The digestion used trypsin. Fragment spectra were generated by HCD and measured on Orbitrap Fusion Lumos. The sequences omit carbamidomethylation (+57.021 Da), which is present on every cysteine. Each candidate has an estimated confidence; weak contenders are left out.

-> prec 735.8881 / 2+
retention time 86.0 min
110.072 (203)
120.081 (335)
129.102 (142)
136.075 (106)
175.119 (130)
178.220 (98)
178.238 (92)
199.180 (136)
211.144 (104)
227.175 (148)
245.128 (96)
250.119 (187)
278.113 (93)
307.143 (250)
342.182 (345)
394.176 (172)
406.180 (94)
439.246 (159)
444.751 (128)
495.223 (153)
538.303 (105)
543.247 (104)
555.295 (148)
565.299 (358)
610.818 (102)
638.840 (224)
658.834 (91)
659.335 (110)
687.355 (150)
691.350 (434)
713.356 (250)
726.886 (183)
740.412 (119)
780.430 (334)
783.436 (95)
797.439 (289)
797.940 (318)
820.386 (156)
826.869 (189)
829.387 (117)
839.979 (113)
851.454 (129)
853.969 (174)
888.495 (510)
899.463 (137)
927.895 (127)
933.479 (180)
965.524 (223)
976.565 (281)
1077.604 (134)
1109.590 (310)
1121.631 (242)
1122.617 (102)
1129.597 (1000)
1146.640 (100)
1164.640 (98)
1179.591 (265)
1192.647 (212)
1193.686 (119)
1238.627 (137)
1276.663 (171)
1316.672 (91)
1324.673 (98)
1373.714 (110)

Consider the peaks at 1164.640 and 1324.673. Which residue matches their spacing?
The residue mass of cysteine (C) with carbamidomethylation is 160.031, which matches the gap of 160.033.

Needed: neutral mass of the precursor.
1469.762 Da, the result of (m/z minus 1.00728) times 2.

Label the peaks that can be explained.
Imm-F (120.081), y1-H2O+ (129.102), internal PF (245.128), y2+ (307.143), b3+ (342.182), y3+ (394.176), y4+ (495.223), b5+ (538.303), y10++ (565.299), y11++ (638.840), y12++ (687.355), y6+ (691.350), precursor-H2O++ (726.886), b7+ (780.430), y7+ (820.386), y8+ (933.479), b9+ (976.565), b10+ (1077.604), y10+ (1129.597), b11-H2O+ (1146.640), b11+ (1164.640), y11+ (1276.663), b12+ (1324.673), y12+ (1373.714)

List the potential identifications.
PPFPVLEPVTSCK
Certainty: very high, 99%

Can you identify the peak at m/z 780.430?
Peak m/z 780.430 -> b7+: the first 7 residues (PPFPVLE), charge 1+.

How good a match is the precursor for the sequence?
Error in ppm: +1.9 (calculated m/z 735.8867).

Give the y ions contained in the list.
y2, y3, y4, y6, y7, y8, y10, y11 and y12.

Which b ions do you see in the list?
b3, b5, b7, b9, b10, b11 and b12.